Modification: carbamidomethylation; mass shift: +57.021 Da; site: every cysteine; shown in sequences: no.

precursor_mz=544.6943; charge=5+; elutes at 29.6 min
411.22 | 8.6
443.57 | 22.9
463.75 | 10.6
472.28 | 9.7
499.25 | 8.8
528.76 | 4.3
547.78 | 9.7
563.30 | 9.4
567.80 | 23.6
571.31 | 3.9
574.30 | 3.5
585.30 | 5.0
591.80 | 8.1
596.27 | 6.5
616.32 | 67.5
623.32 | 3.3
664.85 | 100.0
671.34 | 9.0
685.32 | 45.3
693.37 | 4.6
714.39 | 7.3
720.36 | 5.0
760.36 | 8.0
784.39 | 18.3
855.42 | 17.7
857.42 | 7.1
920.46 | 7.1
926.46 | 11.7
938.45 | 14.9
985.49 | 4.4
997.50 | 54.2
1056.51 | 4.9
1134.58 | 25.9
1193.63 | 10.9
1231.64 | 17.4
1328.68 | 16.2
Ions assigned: y12++ (664.85), y11++ (616.32), b11 (997.50), b7 (685.32), y10 (1134.58), y10++ (567.80), y12+++ (443.57), b8 (784.39), b9 (855.42), y11 (1231.64), y12 (1328.68), y8 (938.45), b10 (926.46), b13 (1193.63), b12++ (547.78), y4 (472.28), b11++ (499.25), y11+++ (411.22), y13++ (714.39), y8-H2O (920.46), b6-H2O (596.27)
Shortlist:
1. KPEDGSAVAAAPVVVPPPVEEAHPVEK | almost certain
Mods: none; Theoretical neutral mass: 2718.4228 Da; Share of listed intensity explained: 85%; Bonds covered: 13 of 26; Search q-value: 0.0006; Protein match: Dehydrin ERD14 (ERD14, P42763); Organism: Arabidopsis thaliana

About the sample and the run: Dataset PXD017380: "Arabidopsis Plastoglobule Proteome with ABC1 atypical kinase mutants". Organism of origin: Arabidopsis thaliana. Sample details: strain: Col-0; time: 2.5 weeks growth; medium: soil, 16 hour photoperiod. Protein cleavage by trypsin. Data were collected on Q Exactive.